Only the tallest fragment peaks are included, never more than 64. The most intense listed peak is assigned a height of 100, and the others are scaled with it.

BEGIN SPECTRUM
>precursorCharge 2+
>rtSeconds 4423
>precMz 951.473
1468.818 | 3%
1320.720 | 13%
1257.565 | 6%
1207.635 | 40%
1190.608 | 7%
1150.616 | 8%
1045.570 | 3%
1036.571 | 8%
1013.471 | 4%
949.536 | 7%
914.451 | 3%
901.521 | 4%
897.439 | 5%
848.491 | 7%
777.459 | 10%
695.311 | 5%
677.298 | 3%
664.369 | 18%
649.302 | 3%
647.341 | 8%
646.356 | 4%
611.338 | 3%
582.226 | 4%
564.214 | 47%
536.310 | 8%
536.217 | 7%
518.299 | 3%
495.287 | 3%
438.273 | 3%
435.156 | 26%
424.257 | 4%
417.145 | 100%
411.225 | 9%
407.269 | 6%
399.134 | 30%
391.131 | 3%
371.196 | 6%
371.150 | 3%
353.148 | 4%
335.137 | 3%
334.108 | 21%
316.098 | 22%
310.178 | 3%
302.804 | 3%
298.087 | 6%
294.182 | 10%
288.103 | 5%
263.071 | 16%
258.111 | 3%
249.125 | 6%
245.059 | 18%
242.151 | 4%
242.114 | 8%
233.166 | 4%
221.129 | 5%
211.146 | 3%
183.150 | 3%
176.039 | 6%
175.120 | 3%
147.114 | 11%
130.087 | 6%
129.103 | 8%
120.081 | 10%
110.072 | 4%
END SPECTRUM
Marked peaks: 147.114 = y(1) +K | 294.182 = y(2) +F | 407.269 = y(3) +L | 536.310 = y(4) +E | 664.369 = y(5) +Q | 777.459 = y(6) +I | 848.491 = y(7) +A | 949.536 = y(8) +T | 1036.571 = y(9) +S | 1150.616 = y(10) +N | 1207.635 = y(11) +G | 1320.720 = y(12) +I | 176.039 = b(1) +[+27.9949]-M[+15.9949] | 263.071 = b(2) +S | 334.108 = b(3) +A | 435.156 = b(4) +T | 582.226 = b(5) +F | 695.311 = b(6) +I | 129.103 = y(1)-18 | 130.087 = y(1)-17 | 518.299 = y(4)-18 | 646.356 = y(5)-18 | 647.341 = y(5)-17 | 1190.608 = y(11)-17 | 245.059 = b(2)-18 | 316.098 = b(3)-18 | 417.145 = b(4)-18 | 564.214 = b(5)-18 | 677.298 = b(6)-18 | 221.129 = int TF-28 | 242.151 = int IQ | 249.125 = int TF | 258.111 = int QE | 371.196 = int IQE | 120.081 = F immonium
Potential peptides:
1. [+27.9949]-M[+15.9949]SATFIGNSTAIQELFK 90%
Calculated mass: 1900.9241 Da
Share of listed intensity explained: 77%
Bonds covered: 16 of 16
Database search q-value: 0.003
Precursor neutral mass: 1900.931 Da
Stretches of unproven order: none

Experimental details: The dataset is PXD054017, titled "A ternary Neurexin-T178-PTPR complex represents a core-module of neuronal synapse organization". Species in the dataset: Mus musculus and Rattus norvegicus. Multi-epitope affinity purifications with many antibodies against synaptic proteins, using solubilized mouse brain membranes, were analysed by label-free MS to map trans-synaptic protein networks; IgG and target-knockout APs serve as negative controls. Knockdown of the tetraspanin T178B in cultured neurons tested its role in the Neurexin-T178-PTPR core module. Enzyme used for proteolysis: trypsin. Precursors were fragmented using HCD.